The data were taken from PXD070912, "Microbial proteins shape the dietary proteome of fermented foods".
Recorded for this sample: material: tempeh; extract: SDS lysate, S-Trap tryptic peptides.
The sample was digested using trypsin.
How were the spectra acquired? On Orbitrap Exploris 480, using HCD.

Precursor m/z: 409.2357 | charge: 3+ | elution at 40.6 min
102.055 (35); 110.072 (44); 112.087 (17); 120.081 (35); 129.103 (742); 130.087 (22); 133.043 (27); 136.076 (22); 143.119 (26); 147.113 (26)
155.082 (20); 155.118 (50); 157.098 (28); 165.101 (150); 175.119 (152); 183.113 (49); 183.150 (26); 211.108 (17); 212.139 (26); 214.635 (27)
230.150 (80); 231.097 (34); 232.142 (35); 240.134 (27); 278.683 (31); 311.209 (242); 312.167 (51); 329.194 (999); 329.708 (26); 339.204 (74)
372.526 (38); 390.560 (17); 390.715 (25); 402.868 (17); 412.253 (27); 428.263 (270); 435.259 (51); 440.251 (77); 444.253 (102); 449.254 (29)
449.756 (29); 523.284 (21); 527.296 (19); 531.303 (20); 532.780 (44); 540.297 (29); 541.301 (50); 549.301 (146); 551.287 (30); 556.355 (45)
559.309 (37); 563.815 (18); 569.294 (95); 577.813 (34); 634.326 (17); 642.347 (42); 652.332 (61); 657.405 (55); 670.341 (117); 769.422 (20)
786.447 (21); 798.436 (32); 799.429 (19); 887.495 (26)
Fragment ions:
- 175.119: y_1
- 232.142: y_2
- 329.194: y_3
- 165.101: y_3^2+
- 428.263: y_4
- 214.635: y_4^2+
- 556.355: y_5
- 278.683: y_5^2+
- 657.405: y_6
- 786.447: y_7
- 887.495: y_8
- 444.253: y_8^2+
- 157.098: b_2
- 240.134: b_3
- 339.204: b_4
- 440.251: b_5
- 569.294: b_6
- 670.341: b_7
- 798.436: b_8
- 449.254: b_9^2+
- 312.167: y_3-NH3
- 769.422: y_7-NH3
- 551.287: b_6-H2O
- 652.332: b_7-H2O
- 390.715: b_8-H2O^2+
- 129.103: a_2
- 212.139: a_3
- 311.209: a_4
- 412.253: a_5
- 541.301: a_6
- 642.347: a_7
- 155.082: int(PG)
- 155.118: int(VT[Dehydrated]-CO)
- 183.113: int(VT[Dehydrated])
- 230.150: int(TK)
- 231.097: int(TE)
- 102.055: immonium E
- 112.087: immonium R-NH3
- 449.756: b_9^2+ isotope
What it could be:
1. GVT[Dehydrated]VTETKVPGR (85%)
Mods: dehydration on T3; Elemental formula: C53H92N16O17; Calculated monoisotopic mass: 1224.6826 Da; Mass error: +2.1 ppm; Backbone bonds with an ion: 10 of 11; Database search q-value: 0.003; Neutral mass: 1224.685 Da; Order taken from the database: G1-V2